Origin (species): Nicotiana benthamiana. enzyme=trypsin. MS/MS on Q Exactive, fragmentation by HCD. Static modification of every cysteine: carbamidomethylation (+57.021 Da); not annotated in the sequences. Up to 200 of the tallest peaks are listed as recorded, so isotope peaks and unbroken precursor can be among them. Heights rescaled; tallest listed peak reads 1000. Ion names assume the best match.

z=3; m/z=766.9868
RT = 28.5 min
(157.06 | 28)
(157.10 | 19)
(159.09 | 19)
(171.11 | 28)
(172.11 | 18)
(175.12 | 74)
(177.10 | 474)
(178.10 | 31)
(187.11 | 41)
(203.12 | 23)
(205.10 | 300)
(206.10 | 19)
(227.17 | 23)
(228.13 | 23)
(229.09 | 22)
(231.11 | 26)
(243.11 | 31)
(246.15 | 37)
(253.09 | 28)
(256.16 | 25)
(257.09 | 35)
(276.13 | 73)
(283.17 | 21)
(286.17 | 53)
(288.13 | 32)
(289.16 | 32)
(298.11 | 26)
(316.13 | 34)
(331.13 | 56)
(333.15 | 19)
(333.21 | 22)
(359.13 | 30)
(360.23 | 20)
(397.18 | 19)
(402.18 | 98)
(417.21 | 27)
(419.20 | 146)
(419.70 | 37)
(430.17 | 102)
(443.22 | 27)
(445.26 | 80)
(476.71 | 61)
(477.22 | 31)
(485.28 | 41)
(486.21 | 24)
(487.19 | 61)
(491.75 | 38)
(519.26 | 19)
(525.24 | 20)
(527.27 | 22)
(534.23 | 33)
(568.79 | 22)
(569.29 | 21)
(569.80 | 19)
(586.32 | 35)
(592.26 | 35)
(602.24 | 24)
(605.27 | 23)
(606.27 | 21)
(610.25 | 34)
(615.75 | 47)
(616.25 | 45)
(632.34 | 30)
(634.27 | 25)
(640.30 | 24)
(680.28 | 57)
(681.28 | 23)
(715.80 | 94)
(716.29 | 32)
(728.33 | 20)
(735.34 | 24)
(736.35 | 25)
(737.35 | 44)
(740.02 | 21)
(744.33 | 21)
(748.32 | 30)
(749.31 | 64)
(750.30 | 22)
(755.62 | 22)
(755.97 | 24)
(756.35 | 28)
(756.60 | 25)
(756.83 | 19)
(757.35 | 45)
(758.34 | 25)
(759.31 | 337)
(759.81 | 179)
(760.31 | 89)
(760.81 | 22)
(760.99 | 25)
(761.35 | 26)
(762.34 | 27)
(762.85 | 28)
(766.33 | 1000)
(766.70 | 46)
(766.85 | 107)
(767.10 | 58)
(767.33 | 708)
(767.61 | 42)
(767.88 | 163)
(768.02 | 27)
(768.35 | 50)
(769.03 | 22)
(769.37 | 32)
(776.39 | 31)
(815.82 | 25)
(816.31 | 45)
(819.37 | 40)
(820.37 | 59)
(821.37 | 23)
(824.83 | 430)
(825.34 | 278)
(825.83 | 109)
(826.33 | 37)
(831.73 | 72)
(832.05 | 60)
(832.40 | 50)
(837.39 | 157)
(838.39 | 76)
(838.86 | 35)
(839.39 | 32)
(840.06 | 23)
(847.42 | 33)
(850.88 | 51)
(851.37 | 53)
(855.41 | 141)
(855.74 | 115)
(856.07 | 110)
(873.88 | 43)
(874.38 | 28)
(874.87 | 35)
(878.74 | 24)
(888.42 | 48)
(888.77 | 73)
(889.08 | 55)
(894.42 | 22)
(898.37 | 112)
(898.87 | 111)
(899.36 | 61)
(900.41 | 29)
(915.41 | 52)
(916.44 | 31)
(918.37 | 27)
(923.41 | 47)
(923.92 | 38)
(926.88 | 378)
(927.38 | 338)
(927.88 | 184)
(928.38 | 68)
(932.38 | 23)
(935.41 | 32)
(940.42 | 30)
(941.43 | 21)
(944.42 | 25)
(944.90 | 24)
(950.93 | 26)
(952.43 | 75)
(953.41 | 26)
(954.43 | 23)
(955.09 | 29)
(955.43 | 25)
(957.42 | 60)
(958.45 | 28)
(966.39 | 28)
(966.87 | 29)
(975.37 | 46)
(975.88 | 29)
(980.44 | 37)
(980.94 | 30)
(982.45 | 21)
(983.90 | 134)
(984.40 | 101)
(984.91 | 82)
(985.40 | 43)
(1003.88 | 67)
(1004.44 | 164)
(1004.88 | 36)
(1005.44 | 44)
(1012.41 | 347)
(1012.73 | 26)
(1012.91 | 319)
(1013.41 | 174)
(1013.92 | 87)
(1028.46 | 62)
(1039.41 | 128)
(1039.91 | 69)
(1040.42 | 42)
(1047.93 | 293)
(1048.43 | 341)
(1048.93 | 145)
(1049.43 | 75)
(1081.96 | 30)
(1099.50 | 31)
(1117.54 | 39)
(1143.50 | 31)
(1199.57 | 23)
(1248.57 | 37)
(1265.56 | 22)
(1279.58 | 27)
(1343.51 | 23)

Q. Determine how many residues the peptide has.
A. Peptide length = 21 residues.

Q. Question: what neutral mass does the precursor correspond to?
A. 2297.939 Da; that is (m/z − 1.00728) times 3.

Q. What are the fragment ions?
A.
ion	m/z
y1 +R	175.12
y2 +N	289.16
y3 +R	445.26
y7	837.39
y7^2+	419.20
y8 +D	952.43
y8^2+	476.71
y9^2+ +D	534.23
y10^2+ +Y	615.75
y11^2+ +E	680.28
y12^2+ +A	715.80
y13^2+ +S	759.31
y14^2+ +M	824.83
y15^2+ +F	898.37
y16^2+ +G	926.88
y17^2+ +N	983.90
y18^2+ +G	1012.41
y19^2+ +A	1047.93
b2 +GF	205.10
b3 +A	276.13
b4 +G	333.15
y7-NH3	820.37
y13-H2O^2+	750.30
y14-H2O^2+	815.82
y14-NH3^2+	816.31
y16-NH3^2+	918.37
y18-NH3^2+	1003.88
y19-NH3^2+	1039.41
b5-NH3	430.17
b6-H2O	486.21
b6-NH3	487.19
b7-NH3	634.27
a2	177.10
parent-H2O^3+	760.99
int AGN	243.11
a2 iso1	178.10
b2 iso1	206.10
y7^2+ iso1	419.70
y10^2+ iso1	616.25
y13^2+ iso1	759.81
y13^2+ iso2	760.31
y13^2+ iso3	760.81
y7-NH3 iso1	821.37
y14^2+ iso1	825.34
y14^2+ iso2	825.83
y14^2+ iso3	826.33
y7 iso1	838.39
y7 iso2	839.39
y15^2+ iso1	898.87
y16^2+ iso1	927.38
y16^2+ iso2	927.88
y16^2+ iso3	928.38
y17^2+ iso1	984.40
y17^2+ iso2	984.91
y18^2+ iso1	1012.91
y18^2+ iso2	1013.41
y18^2+ iso3	1013.92
y19-NH3^2+ iso1	1039.91
y19^2+ iso1	1048.43
y19^2+ iso2	1048.93
y19^2+ iso3	1049.43

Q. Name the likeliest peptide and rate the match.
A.
- GFAGNGFMSAEYDDGGYDRNR 0.99

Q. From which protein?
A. Ribonuclease P protein subunit p25-like protein isoform X1 (LOC104247320, A0A1U7YQU3, Nicotiana sylvestris), residues 164 to 184.

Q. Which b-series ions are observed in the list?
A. b2, b3 and b4.

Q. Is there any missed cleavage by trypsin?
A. It contains 1, located after R19.

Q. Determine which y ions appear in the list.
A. y1, y2, y3, y7, y8, y9, y10, y11, y12, y13, y14, y15, y16, y17, y18 and y19.